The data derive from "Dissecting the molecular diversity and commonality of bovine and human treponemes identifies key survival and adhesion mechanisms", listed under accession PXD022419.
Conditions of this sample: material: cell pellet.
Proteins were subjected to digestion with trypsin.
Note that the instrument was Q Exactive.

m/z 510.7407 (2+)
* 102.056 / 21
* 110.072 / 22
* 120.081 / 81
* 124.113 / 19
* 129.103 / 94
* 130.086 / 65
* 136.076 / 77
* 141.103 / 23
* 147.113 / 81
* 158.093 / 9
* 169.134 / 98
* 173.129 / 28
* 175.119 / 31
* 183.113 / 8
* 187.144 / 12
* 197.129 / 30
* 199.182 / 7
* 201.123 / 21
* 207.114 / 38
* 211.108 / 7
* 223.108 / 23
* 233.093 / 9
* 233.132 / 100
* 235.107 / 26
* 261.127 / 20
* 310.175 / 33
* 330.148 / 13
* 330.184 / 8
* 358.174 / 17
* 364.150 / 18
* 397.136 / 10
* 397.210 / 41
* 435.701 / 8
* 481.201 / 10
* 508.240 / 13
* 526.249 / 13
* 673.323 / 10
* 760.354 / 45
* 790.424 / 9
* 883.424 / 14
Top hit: M(ox)LSFESYK
Probability correct: 99%
Other possibilities: n/a
Formula: C46H69N9O15S
Theoretical neutral mass: 1019.4634 Da
Mass error: +3.4 ppm
Share of listed intensity explained: 72%
Bonds covered: 6 of 7
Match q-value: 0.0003
Protein: Tyrosine--tRNA ligase (tyrS, A0A0B7H1I0)
Precursor neutral mass: 1019.467 Da
Order not shown by the fragments: M1-L2
Marked peaks: 102.056 (E immonium), 120.081 (F immonium), 129.103 (y1-H2O), 130.086 (y1-NH3), 136.076 (Y immonium), 147.113 (y1), 173.129 (internal-LS-CO), 183.113 (internal-LS-H2O), 197.129 (b2-CH4SO), 201.123 (internal-LS), 207.114 (internal-SF-CO), 233.132 (a2), 235.107 (internal-SF), 261.127 (b2), 310.175 (y2), 330.148 (b3-H2O), 364.150 (internal-SFE), 397.210 (y3), 508.240 (y4-H2O), 526.249 (y4), 673.323 (y5), 760.354 (y6)